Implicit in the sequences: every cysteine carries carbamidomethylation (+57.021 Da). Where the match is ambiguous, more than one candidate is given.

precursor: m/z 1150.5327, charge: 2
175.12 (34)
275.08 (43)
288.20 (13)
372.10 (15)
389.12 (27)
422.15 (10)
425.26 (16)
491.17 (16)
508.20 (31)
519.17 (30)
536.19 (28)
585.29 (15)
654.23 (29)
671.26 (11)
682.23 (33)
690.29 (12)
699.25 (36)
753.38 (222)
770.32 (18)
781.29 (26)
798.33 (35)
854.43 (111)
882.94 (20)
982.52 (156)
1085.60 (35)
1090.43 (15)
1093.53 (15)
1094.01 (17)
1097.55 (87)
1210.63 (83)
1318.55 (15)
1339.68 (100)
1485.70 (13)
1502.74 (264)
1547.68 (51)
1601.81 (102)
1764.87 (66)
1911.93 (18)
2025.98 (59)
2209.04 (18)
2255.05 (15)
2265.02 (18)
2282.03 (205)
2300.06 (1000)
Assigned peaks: 175.12 (y(1)) | 275.08 (b(2)) | 288.20 (y(2)) | 372.10 (b(4)-NH3) | 389.12 (b(4)) | 422.15 (internal CGGF) | 425.26 (y(3)) | 508.20 (a(5)) | 519.17 (b(5)-NH3) | 536.19 (b(5)) | 585.29 (y(4)) | 671.26 (a(6)) | 682.23 (b(6)-NH3) | 699.25 (b(6)) | 753.38 (y(6)) | 770.32 (a(7)) | 781.29 (b(7)-NH3) | 798.33 (b(7)) | 854.43 (y(7)) | 882.94 (y(14) 2+) | 982.52 (y(8)) | 1090.43 (b(9)) | 1097.55 (y(9)) | 1210.63 (y(10)) | 1318.55 (b(11)) | 1339.68 (y(11)) | 1485.70 (y(12)-NH3) | 1502.74 (y(12)) | 1547.68 (b(13)) | 1601.81 (y(13)) | 1764.87 (y(14)) | 1911.93 (y(15)) | 2025.98 (y(17)) | 2300.06 (parent)
Likeliest peptide: NCGGFYVYELDKTPACHLR [99%]
Mods: only the fixed ones | Molecular formula: C101H150N28O30S2 | Calculated monoisotopic mass: 2299.0514 Da | Share of listed intensity explained: 88% | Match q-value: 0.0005 | Source protein: UMOD/GP2/OIT3-like D8C domain-containing protein (NEMVEDRAFT_v1g242253, A7S1S9) | Organism: Nematostella vectensis | Measured neutral mass: 2299.051 Da

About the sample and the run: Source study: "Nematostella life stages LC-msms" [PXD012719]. The sample comes from Nematostella vectensis. Protein digestion was performed with trypsin. Instrument used: Q Exactive. The software merged each recognised isotope cluster into one peak at charge 1.